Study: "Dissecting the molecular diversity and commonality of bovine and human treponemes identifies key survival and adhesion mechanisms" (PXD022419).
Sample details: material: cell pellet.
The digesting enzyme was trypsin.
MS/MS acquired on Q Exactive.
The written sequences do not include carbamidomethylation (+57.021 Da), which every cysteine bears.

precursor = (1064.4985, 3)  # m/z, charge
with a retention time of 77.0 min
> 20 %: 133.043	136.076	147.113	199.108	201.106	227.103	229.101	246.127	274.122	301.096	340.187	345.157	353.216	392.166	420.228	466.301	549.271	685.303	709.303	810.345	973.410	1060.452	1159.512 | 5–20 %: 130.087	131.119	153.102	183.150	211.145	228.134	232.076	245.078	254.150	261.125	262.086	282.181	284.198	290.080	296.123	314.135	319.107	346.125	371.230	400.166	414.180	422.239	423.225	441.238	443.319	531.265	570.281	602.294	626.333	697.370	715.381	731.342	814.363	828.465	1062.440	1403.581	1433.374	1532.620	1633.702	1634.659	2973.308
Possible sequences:
1. LCASVLALPMYPELTEDEVSYTCECIK (99%)
Modifications: only the fixed ones | Formula: C138H219N31O47S4 | Calculated monoisotopic mass: 3190.4582 Da | Bonds covered: 15 of 26 | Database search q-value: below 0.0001 | Precursor neutral mass: 3190.474 Da
Peak labels: 147.113 [y1+] | 420.228 [y3+] | 549.271 [y4+] | 709.303 [y5+] | 810.345 [y6+] | 973.410 [y7+] | 1060.452 [y8+] | 1159.512 [y9+] | 1403.581 [y11+] | 1532.620 [y12+] | 274.122 [b2+] | 345.157 [b3+] | 531.265 [b5+] | 715.381 [b7+] | 828.465 [b8+] | 130.087 [y1-NH3+] | 414.180 [b4-H2O+] | 626.333 [b6-H2O+] | 697.370 [b7-H2O+] | 246.127 [a2+] | 183.150 [int. LP-CO] | 199.108 [int. PE-CO] | 201.106 [int. PM-CO] | 211.145 [int. LP] | 227.103 [int. PE] | 229.101 [int. PM] | 232.076 [int. CA] | 245.078 [int. ED] | 261.125 [int. YP] | 262.086 [int. TC] | 282.181 [int. ALP] | 284.198 [int. VLA] | 290.080 [int. CE] | 301.096 [int. CAS-H2O] | 319.107 [int. CAS] | 340.187 [int. PEL] | 346.125 [int. TED] | 371.230 [int. ASVL] | 392.166 [int. PMY] | 441.238 [int. PELT] | 570.281 [int. PELTE] | 685.303 [int. PELTED] | 731.342 [int. PMYPEL] | 133.043 [immonium C(cam)] | 136.076 [immonium Y]